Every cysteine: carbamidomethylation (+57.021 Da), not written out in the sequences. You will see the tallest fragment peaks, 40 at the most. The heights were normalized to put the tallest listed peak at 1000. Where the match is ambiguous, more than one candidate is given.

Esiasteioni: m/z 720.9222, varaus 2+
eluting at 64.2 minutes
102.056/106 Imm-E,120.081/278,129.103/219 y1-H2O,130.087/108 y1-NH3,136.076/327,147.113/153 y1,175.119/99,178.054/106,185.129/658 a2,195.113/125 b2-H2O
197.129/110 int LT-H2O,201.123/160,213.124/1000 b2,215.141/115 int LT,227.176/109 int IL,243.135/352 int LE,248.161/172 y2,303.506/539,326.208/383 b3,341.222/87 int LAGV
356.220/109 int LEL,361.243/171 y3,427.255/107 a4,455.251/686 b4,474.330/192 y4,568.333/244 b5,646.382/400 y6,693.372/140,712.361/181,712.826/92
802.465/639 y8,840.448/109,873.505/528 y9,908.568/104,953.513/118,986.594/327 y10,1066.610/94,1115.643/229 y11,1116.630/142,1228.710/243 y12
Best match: [Acetyl]-AVLELAGVGDILTK
Reliability: 0.85
Close rivals: none
PTMs: acetylation on the N-terminus
Elemental formula: C65H113N15O21
Monoisotopic mass: 1439.8235 Da
Precursor mass error: +4.4 ppm
Matched intensity: 75%
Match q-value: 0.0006
Order not fixed by the main ion series: A1-V2, G7-V8, G9-D10

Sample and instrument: Sample source (organism): Cohnella sp. Sample details: strain: 56 VKM B-36720; genome: JAZDQE000000000; material: culture supernatant (secretome); extract: in-gel tryptic digest. Peptides were generated by digestion with trypsin. MS2 spectra: HCD, acquired on Q Exactive HF.